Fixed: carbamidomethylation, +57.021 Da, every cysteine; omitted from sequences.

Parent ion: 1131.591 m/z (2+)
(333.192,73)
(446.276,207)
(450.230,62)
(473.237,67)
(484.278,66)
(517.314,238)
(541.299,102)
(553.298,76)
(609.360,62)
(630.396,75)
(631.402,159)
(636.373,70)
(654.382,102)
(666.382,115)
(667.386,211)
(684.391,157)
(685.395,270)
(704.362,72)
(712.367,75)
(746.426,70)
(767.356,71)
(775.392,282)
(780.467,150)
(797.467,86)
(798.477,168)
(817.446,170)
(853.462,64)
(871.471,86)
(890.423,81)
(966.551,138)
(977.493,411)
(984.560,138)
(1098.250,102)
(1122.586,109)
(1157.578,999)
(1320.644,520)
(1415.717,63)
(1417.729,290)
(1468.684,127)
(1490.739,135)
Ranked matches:
#1 TKNFDKLSFLYLITGNMEK	60%
#2 VVPAILDFSIGLM[+15.9949]NNLDMQR	5%
Different peptides fit this precursor.
Observed mass: 2261.167 Da
Matched peaks (top candidate): 871.47 (b15++), 1122.59 (precursor-H2O++), 1415.72 (y12)

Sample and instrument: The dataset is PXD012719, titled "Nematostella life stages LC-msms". Taxon: Nematostella vectensis. Eggs dejellied with cysteine; lysis in 8 M urea/ammonium bicarbonate, DTT/iodoacetamide, trypsin digestion, C18 StageTip desalting; nanoUHPLC 180-min gradient on 50 cm PepMap C18, Q Exactive Plus, data-dependent top-15 HCD. enzyme=trypsin. Charge deconvolution was applied to those fragments whose charge was readable.